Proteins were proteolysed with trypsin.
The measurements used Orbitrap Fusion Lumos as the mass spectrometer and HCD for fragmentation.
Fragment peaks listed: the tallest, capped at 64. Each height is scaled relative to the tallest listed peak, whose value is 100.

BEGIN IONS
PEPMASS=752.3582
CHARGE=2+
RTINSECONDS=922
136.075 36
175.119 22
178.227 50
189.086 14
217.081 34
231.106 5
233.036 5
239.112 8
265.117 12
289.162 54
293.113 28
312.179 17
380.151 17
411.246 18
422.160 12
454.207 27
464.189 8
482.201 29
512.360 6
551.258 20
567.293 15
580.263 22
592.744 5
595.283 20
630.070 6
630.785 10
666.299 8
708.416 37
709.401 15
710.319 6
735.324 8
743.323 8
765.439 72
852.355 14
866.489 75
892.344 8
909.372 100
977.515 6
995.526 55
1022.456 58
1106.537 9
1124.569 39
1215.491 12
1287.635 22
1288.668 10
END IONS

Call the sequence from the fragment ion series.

The 2+ precursor at m/z 752.3582 corresponds to a neutral mass of 1502.702 Da.

Start at 19.018 (water plus a proton) and follow the y series from the C-terminus:
y1 175.119: +156.101 = R
y2 312.179: +137.060 = H
y3 411.246: +99.067 = V
y 708.416: +297.170 = a gap, left open
y 765.439: +57.023 = G
y 866.489: +101.050 = T
y 995.526: +129.037 = E
y 1124.569: +129.043 = E
y 1287.635: +163.066 = Y
Subtracting the last y ion from MH+: 216.07 = a gap consistent with C + L/I, or D + T, or E + S

b series (read from the N-terminus; start 1.007, a proton):
b2 217.081: +216.074 = a gap consistent with C + L/I, or D + T, or E + S
b3 380.151: +163.070 = Y

The steps fix (216.074 Da)YEETG(297.170 Da)VHR, where a mass stands for residues that they leave open.

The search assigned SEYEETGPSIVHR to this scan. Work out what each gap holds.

The gap of 216.074 is SE, calculated 216.075.
The gap of 297.170 is PSI, calculated 297.169.
Whole peptide: calculated 1502.700 Da, measured 1502.702.

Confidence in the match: 99%
Ion assignments:
866.489	y8
765.439	y7
995.526	y9
1124.569	y10
708.416	y6
136.075	imm Y
217.081	b2
293.113	EY internal
175.119	y1
1287.635	y11
411.246	y3
312.179	y2
380.151	b3
189.086	a2
265.117	EY-CO internal
422.160	EYE internal
977.515	y9-H2O